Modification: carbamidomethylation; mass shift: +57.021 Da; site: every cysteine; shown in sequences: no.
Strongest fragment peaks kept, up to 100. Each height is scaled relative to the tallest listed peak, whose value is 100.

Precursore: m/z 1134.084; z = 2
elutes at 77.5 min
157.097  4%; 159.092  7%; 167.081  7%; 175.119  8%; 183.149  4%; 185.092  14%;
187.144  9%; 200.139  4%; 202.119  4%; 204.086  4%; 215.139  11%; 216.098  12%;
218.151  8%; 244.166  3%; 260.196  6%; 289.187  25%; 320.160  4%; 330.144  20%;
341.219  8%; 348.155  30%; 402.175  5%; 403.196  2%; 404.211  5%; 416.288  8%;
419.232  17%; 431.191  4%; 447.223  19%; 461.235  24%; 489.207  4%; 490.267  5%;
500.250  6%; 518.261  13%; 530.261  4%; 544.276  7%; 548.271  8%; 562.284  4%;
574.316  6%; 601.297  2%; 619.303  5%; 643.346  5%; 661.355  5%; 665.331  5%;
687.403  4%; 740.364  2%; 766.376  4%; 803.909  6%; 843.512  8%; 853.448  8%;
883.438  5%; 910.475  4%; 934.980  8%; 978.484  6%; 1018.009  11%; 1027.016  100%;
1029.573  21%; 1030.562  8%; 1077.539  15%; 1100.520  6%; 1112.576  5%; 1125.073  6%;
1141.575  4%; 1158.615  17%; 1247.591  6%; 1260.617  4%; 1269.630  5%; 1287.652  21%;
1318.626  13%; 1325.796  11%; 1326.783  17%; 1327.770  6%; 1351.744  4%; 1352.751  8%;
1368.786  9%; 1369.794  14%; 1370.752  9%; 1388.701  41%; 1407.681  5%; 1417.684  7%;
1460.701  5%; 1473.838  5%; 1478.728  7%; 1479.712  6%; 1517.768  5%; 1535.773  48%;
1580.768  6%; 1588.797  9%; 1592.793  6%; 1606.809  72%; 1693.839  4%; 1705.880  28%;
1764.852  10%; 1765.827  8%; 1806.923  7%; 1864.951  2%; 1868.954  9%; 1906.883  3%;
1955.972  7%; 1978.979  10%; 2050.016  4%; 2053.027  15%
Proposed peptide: ITPSYVAFTEEGERLIGDAAK
Estimated confidence: 0.99
Not ruled out: none
Modified residues: none | Theoretical neutral mass: 2266.1481 Da | Cleavages seen: 18 of 20 | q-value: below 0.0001 | Organism: Dreissena polymorpha | Measured neutral mass: 2266.153 Da | Order taken from the database: G12-E13, A20-K21
Fragment assignments: 218.151 y2, 289.187 y3, 404.211 y4, 461.235 y5, 574.316 y6, 687.403 y7, 843.512 y8, 1029.573 y10, 1158.615 y11, 1287.652 y12, 1388.701 y13, 1535.773 y14, 1606.809 y15, 803.909 y15^2+, 1705.880 y16, 853.448 y16^2+, 1868.954 y17, 934.980 y17^2+, 1955.972 y18, 978.484 y18^2+, 2053.027 y19, 1027.016 y19^2+, 1077.539 y20^2+, 215.139 b2, 562.284 b5, 661.355 b6, 1580.768 b14, 1693.839 b15, 1806.923 b16, 1978.979 b18, 2050.016 b19, 200.139 y2-H2O, 1141.575 y11-NH3, 1269.630 y12-H2O, 1517.768 y14-H2O, 1588.797 y15-H2O, 1018.009 y19-H2O^2+, 544.276 b5-H2O, 643.346 b6-H2O, 187.144 a2, 1125.073 precursor-H2O^2+, 157.097 int(PS-CO), 167.081 int(PS-H2O), 185.092 int(PS), 320.160 int(AFT), 330.144 int(PSY-H2O), 348.155 int(PSY), 419.232 int(VAFT), 447.223 int(PSYV), 518.261 int(PSYVA), 665.331 int(PSYVAF)

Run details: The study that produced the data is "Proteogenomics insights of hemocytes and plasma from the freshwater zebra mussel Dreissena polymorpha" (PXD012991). The origin of the sample is Dreissena polymorpha. Proteins were proteolysed with trypsin. These spectra were measured on Q Exactive.